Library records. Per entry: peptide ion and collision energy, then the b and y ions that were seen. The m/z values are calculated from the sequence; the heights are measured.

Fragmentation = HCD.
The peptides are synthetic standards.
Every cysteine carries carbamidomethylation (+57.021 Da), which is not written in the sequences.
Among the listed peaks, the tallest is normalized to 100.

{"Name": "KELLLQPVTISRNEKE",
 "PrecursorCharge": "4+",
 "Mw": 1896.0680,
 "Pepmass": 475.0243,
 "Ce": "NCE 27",
 "peaks": [[148.060, 12, "y1"], [258.145, 4, "b2"], [276.155, 3, "y2"], [299.202, 3, "b5++"], [363.231, 3, "b6++"], [371.229, 7, "b3"], [381.691, 1, "y6++"], [391.547, 23, "y10+++"], [438.233, 2, "y7++"], [484.313, 40, "b4"], [488.757, 21, "y8++"], [538.291, 7, "y9++"], [586.817, 100, "y10++"], [597.397, 35, "b5"], [650.846, 1, "y11++"], [725.456, 6, "b6"], [762.374, 6, "y6"], [875.458, 3, "y7"], [976.506, 9, "y8"], [1075.574, 2, "y9"]]}

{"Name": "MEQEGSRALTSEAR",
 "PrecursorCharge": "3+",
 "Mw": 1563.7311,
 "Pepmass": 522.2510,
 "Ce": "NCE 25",
 "peaks": [[246.156, 5, "y2"], [261.090, 19, "b2"], [389.149, 4, "b3"], [445.195, 3, "b8++"], [462.231, 3, "y4"], [495.770, 2, "y9++"], [501.737, 3, "b9++"], [518.192, 2, "b4"], [524.281, 22, "y10++"], [563.278, 9, "y5"], [588.802, 28, "y11++"], [652.831, 100, "y12++"], [676.362, 1, "y6"], [717.353, 45, "y13++"], [889.383, 1, "b8"]]}

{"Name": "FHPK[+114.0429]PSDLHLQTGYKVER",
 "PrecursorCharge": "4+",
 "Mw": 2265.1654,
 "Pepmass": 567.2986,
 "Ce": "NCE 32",
 "peaks": [[175.119, 19, "y1"], [285.135, 100, "b2"], [304.162, 8, "y2"], [403.230, 21, "y3"], [410.891, 5, "y10+++"], [426.732, 5, "y7++"], [448.586, 9, "y11+++"], [505.928, 12, "b12+++"], [531.325, 11, "y4"], [547.304, 18, "y9++"], [548.290, 8, "y14+++"], [587.294, 8, "b9++"], [615.833, 18, "y10++"], [624.325, 6, "b4"], [661.353, 83, "y16+++"], [672.375, 22, "y11++"], [729.889, 8, "y12++"], [751.410, 21, "y6"], [758.389, 83, "b12++"], [773.405, 8, "y13++"], [821.931, 45, "y14++"], [852.457, 27, "y7"], [980.516, 27, "y8"], [1036.521, 16, "b8"], [1093.600, 19, "y9"]]}

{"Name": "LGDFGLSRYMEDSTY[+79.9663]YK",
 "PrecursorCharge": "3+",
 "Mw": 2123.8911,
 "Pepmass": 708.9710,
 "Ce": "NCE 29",
 "peaks": [[147.113, 8, "y1"], [171.113, 17, "b2"], [286.140, 39, "b3"], [310.176, 10, "y2"], [490.230, 5, "b5"], [553.206, 6, "y3"], [654.253, 5, "y4"], [690.346, 11, "b7"], [692.814, 4, "b12++"], [718.284, 6, "y10++"], [741.286, 12, "y5"], [761.800, 32, "y11++"], [818.342, 20, "y12++"], [846.852, 100, "y13++"], [920.387, 54, "y14++"], [977.900, 42, "y15++"], [985.355, 9, "y7"], [1006.411, 99, "y16++"], [1116.396, 4, "y8"]]}

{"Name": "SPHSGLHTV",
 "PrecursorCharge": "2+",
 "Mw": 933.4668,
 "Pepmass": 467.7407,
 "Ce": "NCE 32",
 "peaks": [[110.071, 100, "Imm-H"], [118.086, 24, "y1"], [185.092, 18, "b2"], [219.134, 62, "y2"], [322.151, 6, "b3"], [356.193, 12, "y3"], [358.677, 22, "b7++"], [375.698, 32, "y7++"], [409.201, 8, "b8++"], [526.298, 12, "y5"], [579.289, 12, "b6"], [613.330, 21, "y6"], [750.389, 18, "y7"]]}

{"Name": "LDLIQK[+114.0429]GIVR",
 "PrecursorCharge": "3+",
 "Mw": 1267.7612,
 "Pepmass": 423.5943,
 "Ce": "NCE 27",
 "peaks": [[175.119, 19, "y1"], [229.118, 60, "b2"], [274.187, 26, "y2"], [342.202, 44, "b3"], [343.719, 24, "y5++"], [387.271, 13, "y3"], [407.748, 18, "y6++"], [413.245, 3, "b6++"], [444.293, 100, "y4"], [455.286, 10, "b4"], [464.290, 35, "y7++"], [520.832, 19, "y8++"], [578.346, 23, "y9++"], [583.345, 4, "b5"], [686.431, 49, "y5"], [814.489, 66, "y6"], [882.504, 2, "b7"], [927.573, 17, "y7"]]}

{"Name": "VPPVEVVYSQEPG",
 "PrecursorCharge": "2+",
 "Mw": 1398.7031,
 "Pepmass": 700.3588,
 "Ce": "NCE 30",
 "peaks": [[173.092, 100, "y2"], [197.128, 4, "b2"], [294.181, 5, "b3"], [302.135, 2, "y3"], [393.250, 2, "b4"], [522.292, 14, "b5"], [621.361, 22, "b6"], [720.429, 21, "b7"], [883.492, 13, "b8"], [970.524, 3, "b9"], [1098.583, 5, "b10"], [1227.626, 12, "b11"]]}